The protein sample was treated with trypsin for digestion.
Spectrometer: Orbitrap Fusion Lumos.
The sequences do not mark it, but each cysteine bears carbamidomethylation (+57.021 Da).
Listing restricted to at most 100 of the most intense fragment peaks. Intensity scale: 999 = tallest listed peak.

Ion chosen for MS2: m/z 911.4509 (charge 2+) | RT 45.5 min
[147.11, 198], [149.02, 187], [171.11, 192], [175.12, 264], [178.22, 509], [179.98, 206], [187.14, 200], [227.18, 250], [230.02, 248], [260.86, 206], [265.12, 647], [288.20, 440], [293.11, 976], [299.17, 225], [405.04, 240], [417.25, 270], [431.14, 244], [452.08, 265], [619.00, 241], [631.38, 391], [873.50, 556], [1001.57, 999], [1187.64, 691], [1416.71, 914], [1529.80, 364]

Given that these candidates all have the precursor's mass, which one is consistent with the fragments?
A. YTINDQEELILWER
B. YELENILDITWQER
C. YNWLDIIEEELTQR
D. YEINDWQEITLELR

D, which is YEINDWQEITLELR.

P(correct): 99%
Ions assigned: 175.12 = y1, 265.12 = a2, 288.20 = y2, 293.11 = b2, 417.25 = y3, 631.38 = y5, 873.50 = y7, 1001.57 = y8, 1187.64 = y9, 1416.71 = y11, 1529.80 = y12